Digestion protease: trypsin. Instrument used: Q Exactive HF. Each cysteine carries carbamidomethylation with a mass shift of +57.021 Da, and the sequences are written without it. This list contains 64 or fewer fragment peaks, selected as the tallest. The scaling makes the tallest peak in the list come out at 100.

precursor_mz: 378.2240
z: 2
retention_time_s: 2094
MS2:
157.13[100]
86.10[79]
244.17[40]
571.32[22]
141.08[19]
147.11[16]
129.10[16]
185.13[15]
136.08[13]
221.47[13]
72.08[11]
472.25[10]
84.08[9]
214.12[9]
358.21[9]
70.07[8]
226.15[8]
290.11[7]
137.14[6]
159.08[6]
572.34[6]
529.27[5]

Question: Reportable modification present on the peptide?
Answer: Nope.

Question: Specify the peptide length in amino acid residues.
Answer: The peptide has 7 residues.

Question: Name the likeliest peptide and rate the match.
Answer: AIVNNPK 0.99

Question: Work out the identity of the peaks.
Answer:
P immonium	70.07
V immonium	72.08
K-NH3 immonium	84.08
L/I immonium	86.10
y1-H2O	129.10
y1	147.11
a2	157.13
b2	185.13
y2-H2O	226.15
y2	244.17
y3	358.21
y4	472.25
y5	571.32